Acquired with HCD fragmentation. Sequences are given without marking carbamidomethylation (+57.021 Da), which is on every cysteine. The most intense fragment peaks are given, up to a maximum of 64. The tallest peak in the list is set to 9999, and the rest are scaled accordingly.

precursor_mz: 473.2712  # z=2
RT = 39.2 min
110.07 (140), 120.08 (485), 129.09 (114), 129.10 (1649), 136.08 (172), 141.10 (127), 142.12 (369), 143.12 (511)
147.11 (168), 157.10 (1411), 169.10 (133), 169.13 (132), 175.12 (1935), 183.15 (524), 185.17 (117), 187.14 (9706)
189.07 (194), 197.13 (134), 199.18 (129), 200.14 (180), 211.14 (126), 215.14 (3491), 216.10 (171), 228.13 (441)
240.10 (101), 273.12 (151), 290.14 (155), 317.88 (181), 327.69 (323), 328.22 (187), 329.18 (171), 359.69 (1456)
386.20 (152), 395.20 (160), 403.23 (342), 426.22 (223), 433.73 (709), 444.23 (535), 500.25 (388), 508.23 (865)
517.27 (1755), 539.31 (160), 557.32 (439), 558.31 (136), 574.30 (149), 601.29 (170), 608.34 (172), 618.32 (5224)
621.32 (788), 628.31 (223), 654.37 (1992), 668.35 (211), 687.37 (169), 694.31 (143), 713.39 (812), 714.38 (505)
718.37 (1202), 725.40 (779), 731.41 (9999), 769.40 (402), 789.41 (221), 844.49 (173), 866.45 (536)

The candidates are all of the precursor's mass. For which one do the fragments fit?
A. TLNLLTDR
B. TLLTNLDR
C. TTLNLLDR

Option B. Count of matched b and y ions: 6 for A, 9 for B and 4 for C.

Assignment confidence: 99%
Peak identities:
  175.12 y1
  187.14 a2
  197.13 b2-H2O
  200.14 NL-CO internal
  215.14 b2
  216.10 TN internal
  228.13 NL internal
  273.12 y2-NH3
  290.14 y2
  328.22 b3
  329.18 LTN internal
  386.20 y3-NH3
  403.23 y3
  500.25 y4-NH3
  517.27 y4
  601.29 y5-NH3
  618.32 y5
  713.39 y6-H2O
  714.38 y6-NH3
  731.41 y6
  844.49 y7